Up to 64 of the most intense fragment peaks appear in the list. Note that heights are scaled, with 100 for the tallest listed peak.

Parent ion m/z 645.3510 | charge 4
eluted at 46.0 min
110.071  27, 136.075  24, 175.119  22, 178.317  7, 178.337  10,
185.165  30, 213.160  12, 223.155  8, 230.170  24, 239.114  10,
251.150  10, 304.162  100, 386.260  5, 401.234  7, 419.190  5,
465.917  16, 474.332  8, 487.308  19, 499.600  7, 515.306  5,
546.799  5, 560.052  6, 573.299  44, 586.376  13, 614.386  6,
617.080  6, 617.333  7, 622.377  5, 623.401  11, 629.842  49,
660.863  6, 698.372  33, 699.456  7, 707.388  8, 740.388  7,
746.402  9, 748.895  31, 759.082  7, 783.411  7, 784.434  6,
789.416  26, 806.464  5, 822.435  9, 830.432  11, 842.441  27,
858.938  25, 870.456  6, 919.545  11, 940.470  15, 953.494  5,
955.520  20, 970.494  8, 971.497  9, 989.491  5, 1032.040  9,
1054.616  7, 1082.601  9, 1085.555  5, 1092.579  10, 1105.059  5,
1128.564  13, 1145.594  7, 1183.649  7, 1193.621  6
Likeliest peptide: IVEK[TMT6plex]YGYTHLSAGELLRDER - secure, 99%
Precursor error: -0.2 ppm | Share of listed intensity explained: 80% | Bond coverage: 14 of 19 | Protein's organism: Homo sapiens | Order taken from the database: S11-E14, L15-R17
Annotated peaks:
304.162 y2
629.842 y11²⁺
573.299 y10²⁺
698.372 y12²⁺
748.895 y13²⁺
185.165 a2
110.071 immonium H
789.416 y18³⁺
858.938 y15²⁺
136.075 immonium Y
230.170 whole tag
175.119 y1
487.308 EK[TMT6plex] internal
465.917 y12³⁺
940.470 y16²⁺
586.376 VEK[TMT6plex] internal
1128.564 y10-NH3
213.160 b2
919.545 b6
830.432 y14²⁺
239.114 TH internal
251.150 HL internal
1082.601 b7
746.402 y17³⁺
971.497 y8-NH3 M+1
822.435 y19³⁺
970.494 y8-NH3
223.155 HL-CO internal
617.333 y19⁴⁺ M+1
759.082 b18³⁺
401.234 y6²⁺
499.600 y13³⁺
1183.649 b8
699.456 b4
1145.594 y10
1054.616 a7
740.388 y13-NH3²⁺
560.052 y17⁴⁺
784.434 y6-NH3
617.080 y19⁴⁺
660.863 b9²⁺
419.190 y3

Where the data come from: Species sampled: Homo sapiens. Experimental condition: material: cultured cells. Proteins were cut into peptides with trypsin. Acquired on Orbitrap Fusion Lumos with HCD.